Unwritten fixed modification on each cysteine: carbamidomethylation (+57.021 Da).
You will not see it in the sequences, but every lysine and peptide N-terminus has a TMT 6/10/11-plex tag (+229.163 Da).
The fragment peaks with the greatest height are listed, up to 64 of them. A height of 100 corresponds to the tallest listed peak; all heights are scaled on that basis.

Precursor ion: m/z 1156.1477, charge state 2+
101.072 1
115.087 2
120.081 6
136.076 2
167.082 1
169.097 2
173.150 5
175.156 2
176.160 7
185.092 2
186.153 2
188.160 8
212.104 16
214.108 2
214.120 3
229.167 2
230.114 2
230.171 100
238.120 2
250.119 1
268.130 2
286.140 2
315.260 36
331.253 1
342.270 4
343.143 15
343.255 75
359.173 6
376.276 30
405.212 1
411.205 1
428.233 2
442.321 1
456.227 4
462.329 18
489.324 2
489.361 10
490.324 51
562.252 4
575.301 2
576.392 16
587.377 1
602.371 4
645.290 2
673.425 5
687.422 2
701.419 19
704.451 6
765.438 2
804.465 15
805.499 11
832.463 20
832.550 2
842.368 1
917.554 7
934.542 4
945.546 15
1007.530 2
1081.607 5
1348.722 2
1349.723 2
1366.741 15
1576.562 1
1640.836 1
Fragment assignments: 376.276 y1+ | 489.361 y2+ | 576.392 y3+ | 704.451 y4+ | 805.499 y5+ | 934.542 y6+ | 1081.607 y7+ | 1366.741 y10+ | 343.255 b1+ | 490.324 b2+ | 587.377 b3+ | 701.419 b4+ | 832.463 b5+ | 945.546 b6+ | 687.422 y4-NH3+ | 1348.722 y10-H2O+ | 1349.723 y10-NH3+ | 315.260 a1+ | 462.329 a2+ | 673.425 a4+ | 804.465 a5+ | 917.554 a6+ | 167.082 internal-PS-H2O | 185.092 internal-PS | 212.104 internal-PN | 230.114 internal-TQ | 268.130 internal-PST-H2O | 286.140 internal-PST | 343.143 internal-PNM | 359.173 internal-FPN | 456.227 internal-PNML | 562.252 internal-PSTFE | 101.072 imm(Q) | 120.081 imm(F) | 230.171 intact tag
Leading candidate: LFPNMLPSTFETQSIK
Assignment confidence: almost certain
Share of listed intensity explained: 88%
Backbone bonds with an ion: 13 of 15
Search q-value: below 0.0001
Protein: Mitochondrial proton/calcium exchanger protein (Letm1, Q9Z2I0)
Location: 230-245

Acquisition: The biological material was derived from Mus musculus. Experimental condition: material: skeletal muscle. Proteolysis: trypsin. The instrument used was Q Exactive HF.